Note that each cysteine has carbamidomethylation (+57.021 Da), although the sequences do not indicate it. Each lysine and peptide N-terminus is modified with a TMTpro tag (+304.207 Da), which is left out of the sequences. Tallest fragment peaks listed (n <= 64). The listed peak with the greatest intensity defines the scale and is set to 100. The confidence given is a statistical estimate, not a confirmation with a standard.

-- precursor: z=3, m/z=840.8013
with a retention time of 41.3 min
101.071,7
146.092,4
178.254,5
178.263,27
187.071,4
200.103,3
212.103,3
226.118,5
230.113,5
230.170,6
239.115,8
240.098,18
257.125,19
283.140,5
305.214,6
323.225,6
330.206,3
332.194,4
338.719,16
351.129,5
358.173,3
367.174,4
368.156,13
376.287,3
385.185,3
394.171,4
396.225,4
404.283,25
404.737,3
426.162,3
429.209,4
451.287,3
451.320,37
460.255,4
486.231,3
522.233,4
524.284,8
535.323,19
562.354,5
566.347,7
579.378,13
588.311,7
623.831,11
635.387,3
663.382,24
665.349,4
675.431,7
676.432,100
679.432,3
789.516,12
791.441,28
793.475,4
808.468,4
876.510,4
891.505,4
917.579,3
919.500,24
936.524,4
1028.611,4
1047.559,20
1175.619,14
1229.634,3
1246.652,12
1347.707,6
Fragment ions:
mz,ion
101.071,Q immonium
200.103,internal QA
212.103,internal TQ-H2O
226.118,internal PQ
230.113,internal TQ
257.125,internal QQ
305.214,whole tag
330.206,y3-NH3++
338.719,y3++
358.173,internal TQQ
376.287,a1
385.185,internal QQQ
404.283,b1
429.209,internal QQAT
451.320,y1
486.231,internal TQQQ
535.323,b2
562.354,y2-NH3
579.378,y2
635.387,a3
663.382,b3
676.432,y3
789.516,y4
791.441,b4
891.505,a5
917.579,y5
919.500,b5
1028.611,y6-NH3
1047.559,b6
1175.619,b7
1229.634,b8-NH3
1246.652,b8
1347.707,b9
Possible peptides:
1) VMQQQQQATQQQLPQK (prob. 99%)
Intensity explained: 69%
Bond coverage: 14 of 15
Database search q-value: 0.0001
Observed mass: 2519.382 Da

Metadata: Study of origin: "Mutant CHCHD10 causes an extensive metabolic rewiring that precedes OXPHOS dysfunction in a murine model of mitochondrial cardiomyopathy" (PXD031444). Sample source (organism): Mus musculus. Recorded for this sample: material: heart. The protein sample was treated with trypsin for digestion. Instrument and fragmentation method: Orbitrap Fusion Lumos, HCD.